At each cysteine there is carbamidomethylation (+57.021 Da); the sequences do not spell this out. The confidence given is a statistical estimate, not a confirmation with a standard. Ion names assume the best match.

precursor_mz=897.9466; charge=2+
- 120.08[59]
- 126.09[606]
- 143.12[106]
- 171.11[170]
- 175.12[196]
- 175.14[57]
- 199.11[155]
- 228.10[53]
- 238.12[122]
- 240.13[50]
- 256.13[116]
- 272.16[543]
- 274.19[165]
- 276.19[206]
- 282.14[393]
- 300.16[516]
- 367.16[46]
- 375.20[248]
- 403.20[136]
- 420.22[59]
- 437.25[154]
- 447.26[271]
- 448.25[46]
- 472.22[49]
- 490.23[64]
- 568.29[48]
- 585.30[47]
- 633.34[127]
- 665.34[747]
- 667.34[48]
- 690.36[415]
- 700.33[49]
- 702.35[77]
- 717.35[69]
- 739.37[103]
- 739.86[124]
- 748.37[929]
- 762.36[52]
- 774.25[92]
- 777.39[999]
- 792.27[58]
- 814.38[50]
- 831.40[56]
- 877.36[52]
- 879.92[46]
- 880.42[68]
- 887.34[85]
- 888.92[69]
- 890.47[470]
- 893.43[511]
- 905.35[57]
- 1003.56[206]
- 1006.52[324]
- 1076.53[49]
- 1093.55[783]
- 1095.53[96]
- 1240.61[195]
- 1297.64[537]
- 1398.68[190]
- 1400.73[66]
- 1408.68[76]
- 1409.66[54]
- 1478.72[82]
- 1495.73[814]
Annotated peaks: 175.12 = y1 +R; 274.19 = y2 +V; 437.25 = y3 +Y; 568.29 = y4 +M; 665.34 = y5 +P; 893.43 = y7 +NN; 1006.52 = y8 +L; 1093.55 = y9 +S; 1240.61 = y10 +F; 1297.64 = y11 +G; 1398.68 = y12 +T; 1495.73 = y13 +P; 748.37 = y13++; 171.11 = b1 +(ac)-K; 300.16 = b2 +E; 702.35 = b6; 420.22 = y3-NH3; 762.36 = y6-NH3; 1076.53 = y9-NH3; 1478.72 = y13-NH3; 739.37 = y13-H2O++; 739.86 = y13-NH3++; 282.14 = b2-H2O; 143.12 = a1; 272.16 = a2; 199.11 = internal-PT; 238.12 = internal-PTG-H2O; 256.13 = internal-PTG; 403.20 = internal-PTGF; 490.23 = internal-PTGFS; 120.08 = F immonium
Proposed peptide: (ac)-KEPTGFSLNNPMYVR
Confidence in the match: confident, 99%
Modifications: acetylation on the N-terminus
Theoretical neutral mass: 1793.8771 Da
Precursor mass error: +0.9 ppm
Matched intensity: 63%
From protein: Stabilizer of axonemal microtubules 4 (SAXO4, Q7Z5V6)
Location: 316-330
Taxon: Homo sapiens
Order not fixed by the main ion series: none

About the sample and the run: Organism of origin: Homo sapiens. Digested with trypsin. Peptide fragmentation: HCD.